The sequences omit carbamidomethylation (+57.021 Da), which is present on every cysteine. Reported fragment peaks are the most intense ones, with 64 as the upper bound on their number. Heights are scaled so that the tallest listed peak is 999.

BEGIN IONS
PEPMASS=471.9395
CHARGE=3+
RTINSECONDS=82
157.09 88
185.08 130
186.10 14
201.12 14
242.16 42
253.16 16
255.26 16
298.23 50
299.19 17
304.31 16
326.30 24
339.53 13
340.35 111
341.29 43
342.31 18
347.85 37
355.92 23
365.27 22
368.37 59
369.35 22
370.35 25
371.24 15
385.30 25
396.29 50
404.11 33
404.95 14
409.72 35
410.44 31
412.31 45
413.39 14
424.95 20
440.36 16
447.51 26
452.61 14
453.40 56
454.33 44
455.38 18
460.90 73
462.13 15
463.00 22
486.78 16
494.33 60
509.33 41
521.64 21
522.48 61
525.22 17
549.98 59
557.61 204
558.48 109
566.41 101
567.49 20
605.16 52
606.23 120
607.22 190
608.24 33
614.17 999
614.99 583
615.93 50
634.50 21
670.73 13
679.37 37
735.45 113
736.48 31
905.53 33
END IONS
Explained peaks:
365.27: y3
494.33: y4
607.22: y5
735.45: y6
424.95: y7^2+
905.53: y8
453.40: y8^2+
396.29: b4
509.33: b5
340.35: b7^2+
460.90: b9^2+
634.50: b12^2+
557.61: y10-H2O^2+
566.41: b6 or y10^2+
608.24: y5 M+1
736.48: y6 M+1
Candidates, best first:
- (+26.02)-AANIIGIQIEFAK	fair

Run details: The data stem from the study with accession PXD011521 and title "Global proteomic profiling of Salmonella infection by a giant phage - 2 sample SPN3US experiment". The proteins were cleaved with trypsin. Recorded on LTQ Orbitrap Velos. MS2 resolution: low (0.5 m/z tolerance).